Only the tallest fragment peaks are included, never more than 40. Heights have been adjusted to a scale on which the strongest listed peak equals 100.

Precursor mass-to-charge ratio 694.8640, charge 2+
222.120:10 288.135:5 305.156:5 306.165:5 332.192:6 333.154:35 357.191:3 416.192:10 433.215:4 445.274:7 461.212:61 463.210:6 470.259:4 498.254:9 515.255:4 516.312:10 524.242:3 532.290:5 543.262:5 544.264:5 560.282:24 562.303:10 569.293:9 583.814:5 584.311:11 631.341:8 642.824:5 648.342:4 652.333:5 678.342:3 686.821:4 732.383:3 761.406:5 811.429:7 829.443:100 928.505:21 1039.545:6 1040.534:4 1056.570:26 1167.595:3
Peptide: (cam)-FQQVPTDALANK
Confidence: 75%
Alternatives: another sequence or form [25%]
Observed mass: 1387.713 Da
Identified fragments:
222.120 10 unassigned
288.135 5 unassigned
305.156 5 a2
306.165 5 unassigned
332.192 6 y3
333.154 35 b2
357.191 3 unassigned
416.192 10 unassigned
433.215 4 a3
445.274 7 y4
461.212 61 b3
463.210 6 unassigned
470.259 4 unassigned
498.254 9 int. PTDAL
515.255 4 unassigned
516.312 10 y5
524.242 3 unassigned
532.290 5 unassigned
543.262 5 b4-NH3
544.264 5 unassigned
560.282 24 b4
562.303 10 unassigned
569.293 9 int. PTDALA
583.814 5 y11-H2O++
584.311 11 y11-NH3++
631.341 8 y6
642.824 5 unassigned
648.342 4 unassigned
652.333 5 unassigned
678.342 3 unassigned
686.821 4 unassigned
732.383 3 y7
761.406 5 unassigned
811.429 7 y8-H2O
829.443 100 y8
928.505 21 y9
1039.545 6 y10-NH3
1040.534 4 unassigned
1056.570 26 y10
1167.595 3 y11-NH3

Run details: The sample was sourced from Homo sapiens. Sample conditions: strain: FreeStyle 293-F; material: cells; treatment: biotinylated GCGR agonist; dose: 1 µM; time: 10 min. The protease used was trypsin.